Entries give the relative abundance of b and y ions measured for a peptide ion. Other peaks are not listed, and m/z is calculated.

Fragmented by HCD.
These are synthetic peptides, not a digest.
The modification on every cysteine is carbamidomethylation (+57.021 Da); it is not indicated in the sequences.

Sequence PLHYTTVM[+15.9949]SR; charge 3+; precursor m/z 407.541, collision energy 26
174.605 1 b3++
175.119 4 y1
205.097 3 y3++
211.144 2 b2
254.631 15 y4++
256.137 9 b4++
262.151 20 y2
305.155 6 y5++
306.661 35 b5++
348.203 25 b3
355.679 1 y6++
357.184 11 b6++
406.719 1 b7++
409.186 100 y3
437.210 1 y7++
505.740 7 y8++
508.255 50 y4
511.266 13 b4
562.282 9 y9++
609.302 52 y5
612.314 9 b5
710.350 13 y6
713.362 23 b6
812.430 1 b7
873.413 6 y7

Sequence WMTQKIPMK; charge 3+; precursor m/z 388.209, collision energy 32
147.113 50 y1
188.107 7 y3++
278.153 35 y2
318.127 4 b2
375.206 100 y3
419.175 5 b3
423.249 5 y7++
488.290 13 y4
488.770 2 y8++
547.233 1 b4
616.385 6 y5
744.444 3 y6
788.412 1 b6
845.491 3 y7

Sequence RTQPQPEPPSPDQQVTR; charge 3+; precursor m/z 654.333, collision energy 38
175.119 12 y1
242.137 5 b4++
276.167 5 y2
354.693 25 b6++
375.235 9 y3
422.220 33 y7++
483.267 77 b4
503.294 6 y4
514.262 7 y9++
631.352 42 y5
708.379 70 b6
746.379 16 y6
843.432 54 y7
930.464 15 y8
934.474 22 b8
1027.517 100 y9
1253.612 17 y11

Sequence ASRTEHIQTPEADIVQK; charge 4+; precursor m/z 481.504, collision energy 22
147.113 8 y1
159.076 3 b2
187.624 2 y3++
244.166 10 y4++
275.171 11 y2
301.679 6 y5++
337.198 10 y6++
342.177 2 b9+++
374.240 54 y3
374.528 5 b10+++
417.542 10 b11+++
441.221 3 b12+++
450.245 3 y8++
462.238 17 b8++
487.324 27 y4
512.762 87 b9++
602.351 35 y5
625.810 100 b11++
661.328 30 b12++
673.388 40 y6
682.327 2 b6
718.842 88 b13++
775.384 14 b14++
802.430 2 y7
899.483 2 y8
923.469 3 b8
1024.517 5 b9

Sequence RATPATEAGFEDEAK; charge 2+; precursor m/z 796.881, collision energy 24
147.113 48 y1
218.150 100 y2
347.193 44 y3
462.219 36 y4
598.331 12 b6
727.373 33 b7
798.410 14 b8
866.389 36 y8
1002.500 11 b10
1131.543 50 b11
1246.570 66 b12
1264.569 11 y12
1375.612 55 b13
1446.650 38 b14

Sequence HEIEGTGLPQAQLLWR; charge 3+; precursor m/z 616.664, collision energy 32
175.119 14 y1
267.109 18 b2
334.156 1 b6++
361.198 21 y2
362.667 1 b7++
380.193 11 b3
419.209 1 b8++
457.764 1 y7++
467.735 1 b9++
474.282 21 y3
506.290 100 y8++
509.235 10 b4
531.764 1 b10++
562.832 1 y9++
566.257 5 b5
567.283 5 b11++
587.366 23 y4
667.305 5 b6
687.854 1 b13++
715.425 31 y5
724.326 82 b7
786.462 78 y6
837.410 66 b8
914.521 28 y7
1011.573 77 y8
1062.521 2 b10
1133.559 2 b11
1181.679 1 y10
1261.617 1 b12

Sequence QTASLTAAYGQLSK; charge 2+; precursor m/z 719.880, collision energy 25
147.113 5 y1
230.114 34 b2
234.145 13 y2
301.151 11 b3
347.229 10 y3
388.183 9 b4
469.751 2 y9++
475.287 5 y4
501.267 8 b5
526.293 2 y10++
532.309 30 y5
569.809 2 y11++
602.314 4 b6
605.327 1 y12++
655.851 1 y13++
673.352 3 b7
695.372 40 y6
744.389 3 b8
766.409 51 y7
837.446 59 y8
907.452 2 b9
938.494 100 y9
1051.578 21 y10
1092.532 1 b11
1138.610 27 y11
1205.616 1 b12
1209.647 34 y12
1292.648 2 b13
1310.695 4 y13

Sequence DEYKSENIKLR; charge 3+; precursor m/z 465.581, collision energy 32
175.119 27 y1
208.653 5 y3++
245.077 54 b2
265.195 9 y4++
288.203 50 y2
322.216 16 y5++
376.659 1 b6++
386.737 6 y6++
408.140 4 b3
416.298 100 y3
430.253 82 y7++
433.680 1 b7++
490.222 3 b8++
494.301 95 y8++
529.382 22 y4
536.235 2 b4
575.833 70 y9++
623.267 3 b5
640.354 4 y10++
643.425 21 y5
752.310 4 b6
772.468 11 y6
859.500 66 y7
866.353 9 b7
979.437 1 b8
987.595 3 y8

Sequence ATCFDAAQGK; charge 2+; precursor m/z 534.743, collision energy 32
147.113 12 y1
173.092 48 b2
204.134 27 y2
332.193 20 y3
333.123 15 b3
403.230 20 y4
448.700 73 y8++
474.267 34 y5
499.224 10 y9++
589.294 87 y6
736.362 100 y7
896.393 88 y8

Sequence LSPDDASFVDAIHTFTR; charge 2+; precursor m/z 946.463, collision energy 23
175.119 1 y1
201.123 1 b2
276.167 1 y2
423.235 2 y3
524.283 5 y4
528.230 1 b5
599.267 3 b6
661.342 9 y5
682.852 4 y12++
686.299 2 b7
740.365 5 y13++
774.426 2 y6
833.368 3 b8
845.463 6 y7
846.405 100 y15++
889.921 10 y16++
932.436 4 b9
960.490 11 y8
1047.463 2 b10
1059.558 9 y9
1118.500 2 b11
1206.627 7 y10
1231.584 3 b12
1293.659 8 y11
1364.696 5 y12
1368.643 3 b13
1469.691 1 b14
1479.723 1 y13
1691.802 1 y15

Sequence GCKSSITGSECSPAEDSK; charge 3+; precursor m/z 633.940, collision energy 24
147.113 4 y1
218.059 6 b2
234.145 22 y2
323.656 21 y6++
346.154 2 b3
349.172 14 y3
367.172 10 y7++
367.679 10 b7++
396.189 6 b8++
433.186 2 b4
439.705 8 b9++
447.187 22 y8++
478.214 9 y4
504.227 17 b10++
511.708 7 y9++
520.218 4 b5
549.251 7 y5
555.224 7 y10++
583.735 8 y11++
584.242 15 b11++
627.758 5 b12++
633.302 26 b6
646.304 100 y6
733.336 67 y7
734.350 38 b7
776.324 5 b15++
791.372 13 b8
833.838 5 b16++
841.881 9 y16++
877.354 3 b17++
878.404 13 b9
893.367 69 y8
1007.446 15 b10
1022.410 15 y9
1109.442 7 y10
1166.463 10 y11
1167.477 6 b11
1254.509 5 b12